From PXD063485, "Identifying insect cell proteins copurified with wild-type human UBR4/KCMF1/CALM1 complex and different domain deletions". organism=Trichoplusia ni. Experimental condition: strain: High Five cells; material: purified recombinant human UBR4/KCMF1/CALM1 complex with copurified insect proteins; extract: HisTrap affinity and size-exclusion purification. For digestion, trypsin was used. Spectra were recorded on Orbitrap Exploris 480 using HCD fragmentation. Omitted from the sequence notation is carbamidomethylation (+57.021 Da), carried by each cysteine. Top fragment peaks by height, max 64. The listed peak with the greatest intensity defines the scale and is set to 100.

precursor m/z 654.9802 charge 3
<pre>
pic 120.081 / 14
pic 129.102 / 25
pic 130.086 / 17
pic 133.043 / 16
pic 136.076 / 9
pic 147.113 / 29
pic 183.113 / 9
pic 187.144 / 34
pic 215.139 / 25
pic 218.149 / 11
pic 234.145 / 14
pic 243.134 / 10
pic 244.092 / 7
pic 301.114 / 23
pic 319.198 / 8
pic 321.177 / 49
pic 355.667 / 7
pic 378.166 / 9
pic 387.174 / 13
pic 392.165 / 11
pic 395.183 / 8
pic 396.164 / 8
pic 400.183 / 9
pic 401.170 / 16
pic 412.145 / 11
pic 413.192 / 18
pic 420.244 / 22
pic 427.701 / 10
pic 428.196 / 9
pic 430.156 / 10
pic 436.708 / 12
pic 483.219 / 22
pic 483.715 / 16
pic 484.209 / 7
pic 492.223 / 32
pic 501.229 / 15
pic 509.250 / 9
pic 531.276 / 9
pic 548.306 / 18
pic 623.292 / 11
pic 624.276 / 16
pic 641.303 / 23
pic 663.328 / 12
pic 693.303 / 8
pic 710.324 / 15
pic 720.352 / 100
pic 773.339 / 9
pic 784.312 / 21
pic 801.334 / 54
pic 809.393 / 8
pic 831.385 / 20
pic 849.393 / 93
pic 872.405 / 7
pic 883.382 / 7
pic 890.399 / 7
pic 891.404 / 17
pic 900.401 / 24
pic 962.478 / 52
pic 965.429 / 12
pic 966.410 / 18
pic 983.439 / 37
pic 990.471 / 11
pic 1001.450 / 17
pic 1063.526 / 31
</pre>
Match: QFHLDCVTLEGDQVSSK
Probability: 99%
Other candidates: none
Molecular formula: C83H131N23O30S | Monoisotopic mass: 1961.9153 Da | Precursor mass error: +1.8 ppm | Matched intensity: 81% | Backbone bonds with an ion: 13 of 16 | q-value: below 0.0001 | From protein: Structural maintenance of chromosomes protein (LOC113505843, A0A7E5WUG4) | Position in protein: 646-662 | Order taken from the database: Q1-H3, L4-D5
Peaks accounted for:
mz,ion
147.113,y1
234.145,y2
321.177,y3
420.244,y4
548.306,y5
663.328,y6
720.352,y7
849.393,y8
962.478,y9
1063.526,y10
413.192,b3
641.303,b5
801.334,b6
401.170,b6^2
900.401,b7
1001.450,b8
501.229,b8^2
129.102,y1-H2O
130.086,y1-NH3
531.276,y5-NH3
831.385,y8-H2O
710.324,y13-H2O^2
395.183,b3-H2O
396.164,b3-NH3
509.250,b4-NH3
623.292,b5-H2O
624.276,b5-NH3
784.312,b6-NH3
392.165,b6-H2O^2
883.382,b7-NH3
983.439,b8-H2O
492.223,b8-H2O^2
773.339,a6
872.405,a7
187.144,internal TL-CO
215.139,internal TL
243.134,internal LE
244.092,internal DQ
301.114,internal GDQ
400.183,internal GDQV
430.156,internal EGDQ
120.081,imm(F)
133.043,imm(C(cam))